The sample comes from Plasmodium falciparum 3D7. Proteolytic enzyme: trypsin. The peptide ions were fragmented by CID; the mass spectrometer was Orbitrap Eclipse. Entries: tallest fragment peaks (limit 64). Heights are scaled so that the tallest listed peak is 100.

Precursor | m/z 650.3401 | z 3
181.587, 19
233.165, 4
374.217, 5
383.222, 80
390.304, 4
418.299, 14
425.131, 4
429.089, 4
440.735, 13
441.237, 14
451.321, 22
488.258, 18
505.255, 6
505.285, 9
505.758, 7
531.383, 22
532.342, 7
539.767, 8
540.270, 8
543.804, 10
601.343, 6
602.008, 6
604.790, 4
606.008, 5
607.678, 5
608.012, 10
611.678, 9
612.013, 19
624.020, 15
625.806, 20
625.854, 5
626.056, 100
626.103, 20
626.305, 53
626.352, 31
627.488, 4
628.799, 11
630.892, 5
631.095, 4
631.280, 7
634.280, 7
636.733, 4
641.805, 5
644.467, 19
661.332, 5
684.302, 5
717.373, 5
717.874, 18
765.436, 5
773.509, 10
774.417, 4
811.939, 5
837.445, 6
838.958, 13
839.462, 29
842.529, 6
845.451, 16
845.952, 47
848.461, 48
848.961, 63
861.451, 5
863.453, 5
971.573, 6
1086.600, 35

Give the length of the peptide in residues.
It has 13 residues.

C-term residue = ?
R, arginine.

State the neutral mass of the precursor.
1947.998 Da = 3 × (m/z − 1.00728).

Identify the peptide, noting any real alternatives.
(tmtpro)-ILIES(ph)EDFISSRR (confidence 99%)

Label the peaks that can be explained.
383.222: y6++
1086.600: b7-H3PO4
531.383: b2
644.467: b3
488.258: y4-NH3
418.299: b1
441.237: y7++ isotope
440.735: y7++
838.958: b12-H3PO4++
773.509: b4
505.285: y4
540.270: y9-H3PO4++ isotope
539.767: y9-H3PO4++
842.529: b5-H3PO4
601.343: y5-NH3
971.573: b6-H3PO4
505.255: y8++
717.373: y12-H3PO4++
765.436: y6
374.217: y6-H2O++
390.304: a1

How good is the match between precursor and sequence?
The computed m/z is 650.3403; the error is therefore -0.3 ppm.